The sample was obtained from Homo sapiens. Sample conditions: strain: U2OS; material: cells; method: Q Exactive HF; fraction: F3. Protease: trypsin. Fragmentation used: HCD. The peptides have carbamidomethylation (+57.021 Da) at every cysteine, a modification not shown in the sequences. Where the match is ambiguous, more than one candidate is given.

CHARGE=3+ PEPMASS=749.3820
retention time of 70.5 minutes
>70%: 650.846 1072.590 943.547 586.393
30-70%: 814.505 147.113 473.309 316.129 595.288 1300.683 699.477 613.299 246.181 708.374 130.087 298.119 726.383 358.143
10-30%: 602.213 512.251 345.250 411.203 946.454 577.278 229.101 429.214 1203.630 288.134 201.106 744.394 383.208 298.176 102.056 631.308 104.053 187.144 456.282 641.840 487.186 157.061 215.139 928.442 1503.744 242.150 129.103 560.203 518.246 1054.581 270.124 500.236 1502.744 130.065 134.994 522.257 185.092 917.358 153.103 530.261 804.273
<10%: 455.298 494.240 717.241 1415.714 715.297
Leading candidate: EWITTISDPMEEDILQVVK - 99%
Modifications: none
Molecular formula: C100H160N22O34S
Theoretical neutral mass: 2245.1188 Da
Intensity explained: 82%
Bond coverage: 17 of 18
Protein: DNA repair protein REV1 (REV1, Q9UBZ9)
Location: 1174-1192
Neutral mass: 2245.124 Da
Peak labels: 147.113 y_1; 246.181 y_2; 345.250 y_3; 473.309 y_4; 586.393 y_5; 699.477 y_6; 814.505 y_7; 943.547 y_8; 1072.590 y_9; 1203.630 y_10; 1300.683 y_11; 650.846 y_11 2+; 1415.714 y_12; 1502.744 y_13; 316.129 b_2; 429.214 b_3; 530.261 b_4; 631.308 b_5; 744.394 b_6; 946.454 b_8; 129.103 y_1-H2O; 130.087 y_1-NH3; 455.298 y_4-H2O; 456.282 y_4-NH3; 1054.581 y_9-H2O; 641.840 y_11-H2O 2+; 298.119 b_2-H2O; 411.203 b_3-H2O; 512.251 b_4-H2O; 613.299 b_5-H2O; 726.383 b_6-H2O; 928.442 b_8-H2O; 102.056 a_1; 288.134 a_2; 187.144 int. IT-CO; 201.106 int. PM-CO; 215.139 int. IT; 229.101 int. PM; 242.150 int. LQ; 358.143 int. PME; 487.186 int. PMEE; 602.213 int. PMEED; 715.297 int. PMEEDI; 104.053 M immonium; 1503.744 y_13 iso1